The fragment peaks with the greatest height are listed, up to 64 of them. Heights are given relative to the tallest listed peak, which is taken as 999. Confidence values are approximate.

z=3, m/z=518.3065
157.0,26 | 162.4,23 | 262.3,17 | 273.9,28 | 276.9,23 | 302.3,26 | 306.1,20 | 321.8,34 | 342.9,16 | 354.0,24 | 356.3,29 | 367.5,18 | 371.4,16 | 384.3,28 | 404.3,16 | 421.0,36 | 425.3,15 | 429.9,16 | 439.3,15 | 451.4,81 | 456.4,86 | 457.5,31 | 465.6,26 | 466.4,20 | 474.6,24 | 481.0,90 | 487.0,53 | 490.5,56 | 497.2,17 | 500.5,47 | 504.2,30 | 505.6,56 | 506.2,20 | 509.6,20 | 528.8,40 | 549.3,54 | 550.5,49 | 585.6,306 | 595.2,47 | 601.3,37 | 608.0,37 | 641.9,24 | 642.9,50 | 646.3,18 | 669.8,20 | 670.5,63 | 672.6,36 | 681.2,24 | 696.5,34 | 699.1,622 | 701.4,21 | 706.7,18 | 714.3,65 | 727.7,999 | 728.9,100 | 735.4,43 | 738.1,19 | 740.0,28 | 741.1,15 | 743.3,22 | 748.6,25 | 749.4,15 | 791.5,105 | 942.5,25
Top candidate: VGGGLISELRDPIVK, 0.99
Formula: C69H121N19O21 | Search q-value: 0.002 | Source protein: Os01g0168300 protein (P0028E10.18, Q9AS74) | Taxon: Oryza sativa | Precursor neutral mass: 1551.898 Da | Stretches of unproven order: S7-E8, L9-D11, P12-K15
Identified fragments: 456.4 [y4]; 421.0 [y7^2+]; 528.8 [y9^2+]; 585.6 [y10^2+]; 641.9 [y11^2+]; 670.5 [y12^2+]; 699.1 [y13^2+]; 727.7 [y14^2+]; 157.0 [b2]; 384.3 [b5]; 549.3 [b11^2+]; 457.5 [y4 isotope]

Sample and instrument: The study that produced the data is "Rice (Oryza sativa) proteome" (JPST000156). The sample was obtained from Oryza sativa. Recorded for this sample: material: undifferentiated cultured cells; extract: tryptic digest. Proteolytic enzyme: trypsin. Mass spectrometer used: LTQ Orbitrap. Fragment m/z values are accurate only to about 0.5.